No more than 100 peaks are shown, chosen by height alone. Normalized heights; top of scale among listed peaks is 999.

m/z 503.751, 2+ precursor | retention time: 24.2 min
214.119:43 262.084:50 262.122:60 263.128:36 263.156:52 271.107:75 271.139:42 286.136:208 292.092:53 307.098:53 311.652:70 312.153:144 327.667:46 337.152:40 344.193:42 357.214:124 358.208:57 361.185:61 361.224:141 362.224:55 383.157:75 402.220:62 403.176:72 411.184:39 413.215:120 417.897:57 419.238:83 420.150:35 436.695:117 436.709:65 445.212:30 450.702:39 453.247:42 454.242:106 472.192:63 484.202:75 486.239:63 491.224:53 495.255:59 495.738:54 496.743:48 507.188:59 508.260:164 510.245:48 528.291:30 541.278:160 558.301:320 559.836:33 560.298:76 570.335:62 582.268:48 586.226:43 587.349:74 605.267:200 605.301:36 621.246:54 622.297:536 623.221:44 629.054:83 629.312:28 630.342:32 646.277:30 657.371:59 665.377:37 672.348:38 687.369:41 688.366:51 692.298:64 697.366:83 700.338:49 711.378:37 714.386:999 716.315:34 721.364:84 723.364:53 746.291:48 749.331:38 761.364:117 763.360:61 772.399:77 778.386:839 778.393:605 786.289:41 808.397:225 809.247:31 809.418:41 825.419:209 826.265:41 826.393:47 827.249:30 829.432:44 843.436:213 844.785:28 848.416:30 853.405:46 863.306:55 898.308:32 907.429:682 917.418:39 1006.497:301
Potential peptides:
- VEGVNM(ox)VSR	secure, 99%
Modifications: oxidation on M6; Formula: C40H71N13O15S; Calculated monoisotopic mass: 1005.4913 Da; Intensity explained: 49%; Bonds covered: 6 of 8; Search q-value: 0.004; Protein match: Large ribosomal subunit protein uL24 (rplX, B8H4E5); Residues: 37-45; Protein's organism: Caulobacter vibrioides; Observed mass: 1005.487 Da; Peptide ends: one end was not made by the enzyme; Order taken from the database: V7-R9
Fragment assignments: 361.224 -> y3, 508.260 -> y4, 622.297 -> y5, 311.652 -> y5(2+), 721.364 -> y6, 361.185 -> y6(2+), 778.386 -> y7, 907.429 -> y8, 286.136 -> b3, 646.277 -> b6, 344.193 -> y3-NH3, 491.224 -> y4-NH3, 558.301 -> y5-CH4SO, 605.267 -> y5-NH3, 657.371 -> y6-CH4SO, 714.386 -> y7-CH4SO, 761.364 -> y7-NH3, 843.436 -> y8-CH4SO, 445.212 -> y8-H2O(2+), 1006.497 -> parent, 271.139 -> internal GVN

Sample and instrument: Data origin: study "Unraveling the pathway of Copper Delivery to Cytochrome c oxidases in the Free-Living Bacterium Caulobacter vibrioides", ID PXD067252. Sampled organism(s): Caulobacter vibrioides NA1000. Experimental condition: strain: NA1000; material: whole cells. The sample was digested using trypsin. The mass spectrometer was timsTOF Pro.